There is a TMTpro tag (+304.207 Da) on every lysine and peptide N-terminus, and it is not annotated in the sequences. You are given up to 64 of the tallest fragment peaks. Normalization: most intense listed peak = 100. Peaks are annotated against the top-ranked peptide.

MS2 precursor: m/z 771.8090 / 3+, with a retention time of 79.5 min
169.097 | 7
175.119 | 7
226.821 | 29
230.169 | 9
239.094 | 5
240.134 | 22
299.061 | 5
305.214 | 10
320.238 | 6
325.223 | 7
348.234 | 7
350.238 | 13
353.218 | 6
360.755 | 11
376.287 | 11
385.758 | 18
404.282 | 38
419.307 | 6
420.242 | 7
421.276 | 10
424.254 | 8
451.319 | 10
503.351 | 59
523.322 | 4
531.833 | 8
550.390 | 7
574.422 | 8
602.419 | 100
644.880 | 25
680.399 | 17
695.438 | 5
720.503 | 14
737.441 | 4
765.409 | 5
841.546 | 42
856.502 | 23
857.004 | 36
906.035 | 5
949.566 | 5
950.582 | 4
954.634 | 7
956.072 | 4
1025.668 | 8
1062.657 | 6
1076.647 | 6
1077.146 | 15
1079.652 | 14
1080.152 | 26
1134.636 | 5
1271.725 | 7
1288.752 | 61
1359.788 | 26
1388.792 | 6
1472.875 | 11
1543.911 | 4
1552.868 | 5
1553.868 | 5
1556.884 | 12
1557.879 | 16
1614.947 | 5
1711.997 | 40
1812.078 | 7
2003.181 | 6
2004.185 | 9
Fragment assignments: 175.119 y1, 720.503 y3, 360.755 y3^2, 949.566 y5, 1062.657 y6, 531.833 y6^2, 1288.752 y8, 644.880 y8^2, 1359.788 y9, 680.399 y9^2, 1472.875 y10, 1543.911 y11, 1614.947 y12, 1711.997 y13, 856.502 y13^2, 906.035 y14^2, 404.282 b1, 503.351 b2, 602.419 b3, 841.546 b6, 954.634 b7, 1025.668 b8, 523.322 y6-NH3^2, 1271.725 y8-NH3, 376.287 a1, 574.422 a3, 169.097 internal PA, 240.134 internal PAA, 353.218 internal PAAI, 424.254 internal PAAIA, 305.214 whole tag, 857.004 y13^2 13C
Potential peptides: {"VVVPAAIAPEINDKIR": "99%"}
Calculated mass: 2312.4077 Da
Precursor error: -1.1 ppm
Explained intensity: 69%
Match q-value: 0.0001
Residues whose order the peaks leave open: P9-E10, N12-D13, K14-I15

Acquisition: Protein digestion was performed with trypsin. The measurements were made on Orbitrap Fusion Lumos.